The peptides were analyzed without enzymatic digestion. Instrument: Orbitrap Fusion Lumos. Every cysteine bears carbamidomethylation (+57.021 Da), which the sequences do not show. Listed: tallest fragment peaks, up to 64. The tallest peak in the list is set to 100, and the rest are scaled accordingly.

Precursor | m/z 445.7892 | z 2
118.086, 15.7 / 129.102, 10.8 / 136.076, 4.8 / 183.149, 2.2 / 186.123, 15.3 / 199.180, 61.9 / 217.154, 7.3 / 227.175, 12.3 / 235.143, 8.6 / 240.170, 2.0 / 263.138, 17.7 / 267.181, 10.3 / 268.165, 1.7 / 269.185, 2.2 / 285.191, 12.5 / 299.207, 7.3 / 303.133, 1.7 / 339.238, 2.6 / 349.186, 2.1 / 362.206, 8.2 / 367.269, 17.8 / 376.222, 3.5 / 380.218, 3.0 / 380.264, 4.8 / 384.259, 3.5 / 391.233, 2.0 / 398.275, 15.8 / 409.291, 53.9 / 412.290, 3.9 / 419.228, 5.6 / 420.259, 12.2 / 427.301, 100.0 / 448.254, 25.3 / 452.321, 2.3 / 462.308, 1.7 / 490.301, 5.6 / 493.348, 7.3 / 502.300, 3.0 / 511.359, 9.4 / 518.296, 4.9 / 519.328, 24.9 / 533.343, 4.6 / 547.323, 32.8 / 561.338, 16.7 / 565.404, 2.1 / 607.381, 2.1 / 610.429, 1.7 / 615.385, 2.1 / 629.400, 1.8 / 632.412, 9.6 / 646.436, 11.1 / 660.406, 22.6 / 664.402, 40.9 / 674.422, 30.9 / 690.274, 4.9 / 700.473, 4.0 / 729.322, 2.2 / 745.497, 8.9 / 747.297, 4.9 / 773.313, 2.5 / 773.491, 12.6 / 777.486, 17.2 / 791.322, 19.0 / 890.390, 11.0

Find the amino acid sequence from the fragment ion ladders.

The precursor ion at m/z 445.7892 carries charge 2+, so its neutral mass is 889.564 Da.

The y ladder begins at 19.018 (water plus a proton) and is read from the C-terminus:
y1 118.086: +99.068 = V
y2 217.154: +99.068 = V
y3 380.218: +163.064 = Y
y5 607.381: +227.163 = a gap (could be K + V, in either order)
y6 664.402: +57.021 = G
y7 777.486: +113.084 = L/I
What remains between the final y ion and the whole peptide (MH+)? 113.09 = L/I

Reading from the N-terminal end, the b series starts at a proton (1.007):
b2 227.175: +226.168 = perhaps L/I + L/I
b4 412.290: +185.115 = a gap (could be G + K, in either order)
b5 511.359: +99.069 = V
b6 674.422: +163.063 = Y
b7 773.491: +99.069 = V
Last b ion to MH+ minus water: 99.07 = V

Across the two ladders, b 412.290 to the complement of y 607.381: 128.09 = K

With a calculated mass of 889.564 Da, LLGKVYVV is the matched peptide. These steps cannot tell L from I.

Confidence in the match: 99%
Explained peaks:
118.086 → y1
136.076 → Imm-Y
199.180 → a2
217.154 → y2
227.175 → b2
285.191 → internal-GKV
299.207 → internal-LGK
362.206 → y3-H2O
380.218 → y3
391.233 → internal-KVY
398.275 → internal-LGKV
412.290 → b4
448.254 → internal-GKVY
490.301 → internal-KVYV
493.348 → b5-H2O
511.359 → b5
607.381 → y5
664.402 → y6
674.422 → b6
745.497 → a7
773.491 → b7
777.486 → y7